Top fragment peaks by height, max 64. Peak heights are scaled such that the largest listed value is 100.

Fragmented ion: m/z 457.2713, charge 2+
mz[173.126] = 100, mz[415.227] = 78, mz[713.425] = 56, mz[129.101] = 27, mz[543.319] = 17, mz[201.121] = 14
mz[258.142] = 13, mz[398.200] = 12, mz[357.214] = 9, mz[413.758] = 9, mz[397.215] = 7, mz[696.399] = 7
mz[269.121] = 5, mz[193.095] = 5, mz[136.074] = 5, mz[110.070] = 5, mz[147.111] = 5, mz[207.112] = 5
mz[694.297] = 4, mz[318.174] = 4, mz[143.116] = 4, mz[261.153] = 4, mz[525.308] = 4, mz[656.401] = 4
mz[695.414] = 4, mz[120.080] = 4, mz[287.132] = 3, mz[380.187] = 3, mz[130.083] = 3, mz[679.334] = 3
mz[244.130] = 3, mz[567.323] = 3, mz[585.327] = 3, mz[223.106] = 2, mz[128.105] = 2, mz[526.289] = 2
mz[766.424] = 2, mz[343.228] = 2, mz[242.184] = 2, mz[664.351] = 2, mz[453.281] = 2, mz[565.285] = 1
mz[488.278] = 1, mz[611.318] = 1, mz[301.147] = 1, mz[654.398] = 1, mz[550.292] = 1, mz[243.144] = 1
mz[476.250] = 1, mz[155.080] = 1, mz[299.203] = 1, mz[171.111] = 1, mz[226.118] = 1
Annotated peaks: 147.111 = y1 +K; 261.153 = y2 +N; 318.174 = y3 +G; 415.227 = y4 +P; 543.319 = y5 +K; 656.401 = y6 +L; 713.425 = y7 +G; 357.214 = y7^2+; 413.758 = y8^2+ +L; 201.121 = b2 +SL; 258.142 = b3 +G; 129.101 = y1-H2O; 130.083 = y1-NH3; 243.144 = y2-H2O; 244.130 = y2-NH3; 301.147 = y3-NH3; 397.215 = y4-H2O; 398.200 = y4-NH3; 526.289 = y5-NH3; 696.399 = y7-NH3; 173.126 = a2; 143.116 = internal LG-CO; 155.080 = internal PG; 171.111 = internal LG; 242.184 = internal LK; 269.121 = internal PGN; 299.203 = internal GLK
Hits:
* SLGLKPGNK: 0.99
Intensity explained: 85%
Bonds covered: 8 of 8
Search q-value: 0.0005
Organism: Mus musculus
Measured neutral mass: 912.528 Da
Residues the ladder does not order: none

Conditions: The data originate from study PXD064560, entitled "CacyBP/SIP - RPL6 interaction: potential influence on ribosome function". Organism of origin: Mus musculus. Experimental condition: strain: NB2a neuroblastoma cell line; material: cell lysate. Digested with trypsin.